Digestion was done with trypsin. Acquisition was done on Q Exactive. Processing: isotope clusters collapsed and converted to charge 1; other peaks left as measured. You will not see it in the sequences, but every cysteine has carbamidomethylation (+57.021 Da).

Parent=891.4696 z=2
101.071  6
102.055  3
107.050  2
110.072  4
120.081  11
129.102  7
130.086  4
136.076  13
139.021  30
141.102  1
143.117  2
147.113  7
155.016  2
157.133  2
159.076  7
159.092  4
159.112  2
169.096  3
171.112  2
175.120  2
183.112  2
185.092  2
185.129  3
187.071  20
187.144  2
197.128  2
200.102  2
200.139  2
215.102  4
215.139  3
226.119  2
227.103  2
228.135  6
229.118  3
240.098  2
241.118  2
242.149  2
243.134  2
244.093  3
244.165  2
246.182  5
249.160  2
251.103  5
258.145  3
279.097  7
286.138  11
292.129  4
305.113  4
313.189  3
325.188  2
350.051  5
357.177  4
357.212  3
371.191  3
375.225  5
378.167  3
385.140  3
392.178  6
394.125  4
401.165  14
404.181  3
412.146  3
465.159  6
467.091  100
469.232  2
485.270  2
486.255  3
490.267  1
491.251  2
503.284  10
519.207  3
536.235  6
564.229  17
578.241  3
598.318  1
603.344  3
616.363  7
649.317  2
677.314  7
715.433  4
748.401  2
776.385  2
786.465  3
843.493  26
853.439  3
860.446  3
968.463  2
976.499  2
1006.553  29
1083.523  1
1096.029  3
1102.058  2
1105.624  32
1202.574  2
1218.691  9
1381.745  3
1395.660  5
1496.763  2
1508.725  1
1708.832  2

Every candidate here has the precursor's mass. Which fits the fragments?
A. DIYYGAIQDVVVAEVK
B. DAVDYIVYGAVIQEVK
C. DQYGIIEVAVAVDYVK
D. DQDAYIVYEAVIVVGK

The answer is B. b and y ion matches: 5 for A, 18 for B, 4 for C and 2 for D.

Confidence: 99%
Peak labels: y1 at 147.113, y2 at 246.182, y3 at 375.225, y4 at 503.284, y5 at 616.363, y6 at 715.433, y7 at 786.465, y8 at 843.493, y9 at 1006.553, y10 at 1105.624, y11 at 1218.691, y12 at 1381.745, b2 at 187.071, b3 at 286.138, b4 at 401.165, b5 at 564.229, b6 at 677.314, b7 at 776.385, y1-H2O at 129.102, y1-NH3 at 130.086, y3-H2O at 357.212, y4-H2O at 485.270, y4-NH3 at 486.255, a2 at 159.076, a3 at 258.145, a5 at 536.235, a6 at 649.317, internal AV-CO at 143.117, internal AV at 171.112, internal VD at 215.102, internal GAV at 228.135, internal EV at 229.118, internal IQ at 242.149, internal DY-CO at 251.103, internal DY at 279.097, internal YGA at 292.129, internal QEV at 357.177, internal IQE at 371.191, internal VDY at 378.167, internal DYI at 392.178, internal VDYI at 491.251, Imm-Q at 101.071, Imm-E at 102.055, Imm-Y at 136.076